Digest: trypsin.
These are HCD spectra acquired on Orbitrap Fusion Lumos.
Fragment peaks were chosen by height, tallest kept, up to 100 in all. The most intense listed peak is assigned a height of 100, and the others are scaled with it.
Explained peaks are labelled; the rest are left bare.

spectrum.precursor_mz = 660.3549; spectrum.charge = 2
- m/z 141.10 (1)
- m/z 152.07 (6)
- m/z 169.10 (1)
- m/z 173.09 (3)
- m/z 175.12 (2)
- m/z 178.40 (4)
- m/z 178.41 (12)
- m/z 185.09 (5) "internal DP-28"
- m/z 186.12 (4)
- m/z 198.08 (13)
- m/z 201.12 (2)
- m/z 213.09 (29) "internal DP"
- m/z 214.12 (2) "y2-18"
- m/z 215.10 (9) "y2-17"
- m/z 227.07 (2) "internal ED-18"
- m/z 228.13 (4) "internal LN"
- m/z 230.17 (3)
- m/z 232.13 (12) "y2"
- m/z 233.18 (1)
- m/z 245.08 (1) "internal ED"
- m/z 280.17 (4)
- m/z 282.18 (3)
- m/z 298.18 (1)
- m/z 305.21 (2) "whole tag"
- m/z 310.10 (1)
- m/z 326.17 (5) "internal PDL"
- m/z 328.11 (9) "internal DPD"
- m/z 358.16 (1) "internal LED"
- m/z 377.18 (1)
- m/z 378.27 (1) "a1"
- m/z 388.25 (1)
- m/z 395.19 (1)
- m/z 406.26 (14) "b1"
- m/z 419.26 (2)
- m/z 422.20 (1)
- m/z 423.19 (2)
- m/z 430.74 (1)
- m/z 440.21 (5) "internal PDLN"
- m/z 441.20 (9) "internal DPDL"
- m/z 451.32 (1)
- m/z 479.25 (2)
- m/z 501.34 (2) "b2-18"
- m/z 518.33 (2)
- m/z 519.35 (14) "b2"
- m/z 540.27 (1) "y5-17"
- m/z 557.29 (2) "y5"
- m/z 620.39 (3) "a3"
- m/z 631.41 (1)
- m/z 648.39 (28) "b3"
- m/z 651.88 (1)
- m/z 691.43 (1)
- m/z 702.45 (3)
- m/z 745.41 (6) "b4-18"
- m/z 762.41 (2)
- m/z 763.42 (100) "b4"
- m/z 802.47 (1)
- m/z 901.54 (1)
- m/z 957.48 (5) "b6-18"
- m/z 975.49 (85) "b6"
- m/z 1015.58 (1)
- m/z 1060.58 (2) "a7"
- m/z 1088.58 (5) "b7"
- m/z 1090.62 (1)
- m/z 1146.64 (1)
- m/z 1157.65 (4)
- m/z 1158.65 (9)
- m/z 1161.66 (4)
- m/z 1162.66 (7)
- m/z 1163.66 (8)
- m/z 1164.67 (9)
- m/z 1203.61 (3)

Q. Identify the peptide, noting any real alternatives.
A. [+304.2071]-TLEDPDLNV
Probability: 0.99

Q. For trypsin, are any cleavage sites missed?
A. Missed sites: 0.